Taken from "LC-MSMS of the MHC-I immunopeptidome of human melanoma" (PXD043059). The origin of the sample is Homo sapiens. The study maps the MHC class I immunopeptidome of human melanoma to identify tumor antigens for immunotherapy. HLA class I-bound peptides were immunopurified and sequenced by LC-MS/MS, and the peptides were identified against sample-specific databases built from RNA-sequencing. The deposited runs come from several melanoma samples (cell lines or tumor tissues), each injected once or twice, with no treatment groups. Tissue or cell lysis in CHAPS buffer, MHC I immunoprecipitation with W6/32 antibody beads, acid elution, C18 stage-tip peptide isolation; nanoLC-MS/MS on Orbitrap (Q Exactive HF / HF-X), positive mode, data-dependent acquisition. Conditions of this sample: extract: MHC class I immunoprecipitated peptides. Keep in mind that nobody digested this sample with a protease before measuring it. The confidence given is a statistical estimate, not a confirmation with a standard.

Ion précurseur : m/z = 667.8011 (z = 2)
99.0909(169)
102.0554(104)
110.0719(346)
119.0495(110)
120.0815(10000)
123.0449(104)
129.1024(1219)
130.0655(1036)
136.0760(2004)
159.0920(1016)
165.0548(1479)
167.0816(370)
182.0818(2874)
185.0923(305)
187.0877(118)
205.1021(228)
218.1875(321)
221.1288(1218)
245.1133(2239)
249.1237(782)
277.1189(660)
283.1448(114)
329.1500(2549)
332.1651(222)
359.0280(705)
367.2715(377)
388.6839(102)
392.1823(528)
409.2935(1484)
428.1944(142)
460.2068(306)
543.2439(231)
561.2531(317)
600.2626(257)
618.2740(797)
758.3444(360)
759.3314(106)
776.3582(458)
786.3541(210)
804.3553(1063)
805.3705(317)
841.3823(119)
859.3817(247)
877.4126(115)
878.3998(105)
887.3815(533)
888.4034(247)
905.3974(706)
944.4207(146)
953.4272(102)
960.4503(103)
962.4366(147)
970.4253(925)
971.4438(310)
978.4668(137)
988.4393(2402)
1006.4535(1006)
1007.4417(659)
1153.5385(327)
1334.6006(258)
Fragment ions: y1+ = 182.0818, y2+ = 329.1500, b4+ = 460.2068, b5+ = 561.2531, b6+ = 618.2740, b7+ = 804.3553, b8+ = 905.3974, b9+ = 1006.4535, b5-H2O+ = 543.2439, b6-H2O+ = 600.2626, b7-H2O+ = 786.3541, b8-H2O+ = 887.3815, b9-H2O+ = 988.4393, a7+ = 776.3582, a8+ = 877.4126, precursor+ = 1334.6006, internal-TF-CO = 221.1288, internal-TF = 249.1237, immonium E = 102.0554, immonium F = 120.0815, immonium Y = 136.0760, immonium W = 159.0920
Putative IDs:
1. KSDETGWTTFY: 99%
Mods: none | Intensity explained: 64% | Bond coverage: 7 of 10 | Source protein: Teneurin-2 (TENM2, Q9NT68) | Protein's organism: Homo sapiens